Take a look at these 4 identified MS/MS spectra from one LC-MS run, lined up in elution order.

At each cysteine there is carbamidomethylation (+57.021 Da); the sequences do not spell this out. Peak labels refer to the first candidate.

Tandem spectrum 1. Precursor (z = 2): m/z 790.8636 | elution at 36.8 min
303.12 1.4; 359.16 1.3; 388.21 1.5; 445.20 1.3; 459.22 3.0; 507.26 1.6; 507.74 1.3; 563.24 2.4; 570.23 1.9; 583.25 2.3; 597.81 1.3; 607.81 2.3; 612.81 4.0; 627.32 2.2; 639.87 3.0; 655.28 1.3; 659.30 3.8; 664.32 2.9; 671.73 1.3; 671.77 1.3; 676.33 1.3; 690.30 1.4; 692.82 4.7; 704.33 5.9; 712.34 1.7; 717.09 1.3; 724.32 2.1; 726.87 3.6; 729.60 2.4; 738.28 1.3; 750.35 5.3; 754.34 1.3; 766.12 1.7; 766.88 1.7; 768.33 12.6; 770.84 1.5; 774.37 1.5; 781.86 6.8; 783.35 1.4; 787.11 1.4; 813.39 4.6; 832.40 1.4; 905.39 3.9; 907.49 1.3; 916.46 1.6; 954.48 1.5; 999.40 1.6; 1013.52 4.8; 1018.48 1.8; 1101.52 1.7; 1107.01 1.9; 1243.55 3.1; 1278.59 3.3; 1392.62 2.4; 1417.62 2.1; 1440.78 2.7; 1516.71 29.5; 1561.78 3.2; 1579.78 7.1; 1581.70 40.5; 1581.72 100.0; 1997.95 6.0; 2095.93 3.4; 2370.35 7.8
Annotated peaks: 768.33 is y6; 905.39 is y7; 1018.48 is y8; 583.25 is y9(2+); 1278.59 is y10; 1392.62 is y11; 303.12 is b3; 563.24 is b5; 676.33 is b6; 813.39 is b7; 704.33 is y6-64; 954.48 is y8-64; 659.30 is b6-17; 781.86 is p-18(2+)
Candidate: TSNLM[Oxidation]LHPDFM[Oxidation]SR
Confidence: probable
Calculated mass: 1579.7123 Da
Backbone bonds with an ion: 6 of 12
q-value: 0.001
Residues the ladder does not order: T1-S2, P8-R13

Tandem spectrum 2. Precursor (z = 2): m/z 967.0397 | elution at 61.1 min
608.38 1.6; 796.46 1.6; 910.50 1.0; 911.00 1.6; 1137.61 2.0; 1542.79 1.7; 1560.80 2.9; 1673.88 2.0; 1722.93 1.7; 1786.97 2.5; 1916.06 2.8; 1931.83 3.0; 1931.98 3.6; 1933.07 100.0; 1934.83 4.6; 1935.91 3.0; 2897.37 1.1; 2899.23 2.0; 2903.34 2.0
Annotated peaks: 1137.61 is y11; 1722.93 is y17; 910.50 is y18(2+); 608.38 is b6; 796.46 is b8; 1560.80 is b16; 1673.88 is b17; 1786.97 is b18; 1542.79 is b16-18; 1933.07 is p; 911.00 is y18(2+)+i
Candidate: LPGLQVTSPDGAHTSVIIK
Confidence: probable
Calculated mass: 1932.0680 Da
Backbone bonds with an ion: 7 of 18
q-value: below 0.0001
Residues the ladder does not order: G3-V6, T7-S8, P9-V16

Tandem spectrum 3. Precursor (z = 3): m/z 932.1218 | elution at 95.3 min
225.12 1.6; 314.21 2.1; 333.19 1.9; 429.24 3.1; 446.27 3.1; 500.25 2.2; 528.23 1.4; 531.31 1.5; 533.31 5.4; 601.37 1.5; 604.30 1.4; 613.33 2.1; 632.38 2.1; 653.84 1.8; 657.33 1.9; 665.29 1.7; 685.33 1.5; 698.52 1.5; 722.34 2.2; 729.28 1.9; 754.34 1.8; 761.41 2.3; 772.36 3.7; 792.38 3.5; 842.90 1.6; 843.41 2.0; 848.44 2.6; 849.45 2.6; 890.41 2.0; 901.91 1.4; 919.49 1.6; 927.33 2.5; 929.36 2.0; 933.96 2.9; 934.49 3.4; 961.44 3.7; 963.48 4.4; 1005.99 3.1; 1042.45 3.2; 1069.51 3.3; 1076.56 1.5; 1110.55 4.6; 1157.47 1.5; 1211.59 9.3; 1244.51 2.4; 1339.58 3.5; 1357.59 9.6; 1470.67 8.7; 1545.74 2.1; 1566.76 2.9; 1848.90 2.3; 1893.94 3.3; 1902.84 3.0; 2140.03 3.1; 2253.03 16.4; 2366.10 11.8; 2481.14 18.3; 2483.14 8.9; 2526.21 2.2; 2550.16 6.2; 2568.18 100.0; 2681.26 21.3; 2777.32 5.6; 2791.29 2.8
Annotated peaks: 333.19 is y2; 446.27 is y3; 533.31 is y4; 632.38 is y5; 761.41 is y6; 848.44 is y7; 963.48 is y8; 1110.55 is y9; 1211.59 is y10; 1893.94 is y16; 1069.51 is y18(2+); 2253.03 is y19; 2366.10 is y20; 2481.14 is y21; 2568.18 is y22; 2681.26 is y23; 314.21 is b3; 429.24 is b4; 657.33 is b6; 1357.59 is b12; 1470.67 is b13; 792.38 is b14(2+); 842.90 is b15(2+); 653.84 is y11-18(2+); 2550.16 is y22-18; 1339.58 is b12-18; 849.45 is y7+i
Candidate: ILSDLDEDDHFGLITFDSEVSLWK
Confidence: confident
Calculated mass: 2793.3385 Da
Backbone bonds with an ion: 18 of 23
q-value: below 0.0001
Residues the ladder does not order: E7-D8, D9-G12, W23-K24

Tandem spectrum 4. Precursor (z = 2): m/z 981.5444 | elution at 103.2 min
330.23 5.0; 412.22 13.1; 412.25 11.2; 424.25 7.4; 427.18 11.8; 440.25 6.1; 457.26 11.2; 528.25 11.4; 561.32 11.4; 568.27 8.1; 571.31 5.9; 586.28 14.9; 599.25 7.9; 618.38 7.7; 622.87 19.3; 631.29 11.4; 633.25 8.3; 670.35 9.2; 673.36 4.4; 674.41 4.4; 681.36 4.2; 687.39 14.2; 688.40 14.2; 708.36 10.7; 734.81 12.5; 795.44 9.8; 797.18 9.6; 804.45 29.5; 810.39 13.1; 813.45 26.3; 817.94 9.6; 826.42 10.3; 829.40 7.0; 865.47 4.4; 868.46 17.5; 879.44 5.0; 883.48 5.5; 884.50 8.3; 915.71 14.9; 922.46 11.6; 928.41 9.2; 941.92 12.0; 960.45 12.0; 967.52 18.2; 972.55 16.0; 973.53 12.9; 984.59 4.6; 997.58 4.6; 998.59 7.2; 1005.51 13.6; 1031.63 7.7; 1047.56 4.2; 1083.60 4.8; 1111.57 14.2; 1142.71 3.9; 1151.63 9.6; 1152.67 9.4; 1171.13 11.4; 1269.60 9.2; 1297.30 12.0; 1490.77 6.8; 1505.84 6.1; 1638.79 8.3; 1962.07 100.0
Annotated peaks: 561.32 is y5; 674.41 is y6; 1505.84 is y14; 817.94 is y15(2+); 868.46 is y16(2+); 457.26 is b4; 571.31 is b6; 883.48 is b9; 687.39 is y12-18(2+); 681.36 is b7-18; 795.44 is b8-17; 865.47 is b9-18; 972.55 is p-18(2+); 1962.07 is p
Candidate: ILTEGGQLALYEILEATK
Confidence: probable
Calculated mass: 1961.0721 Da
Backbone bonds with an ion: 7 of 17
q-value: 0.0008
Residues the ladder does not order: Q7-A9, L10-E12, L14-K18

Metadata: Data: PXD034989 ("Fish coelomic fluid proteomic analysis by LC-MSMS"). Proteins were cut into peptides with trypsin. The mass spectrometer used for acquisition was timsTOF Pro.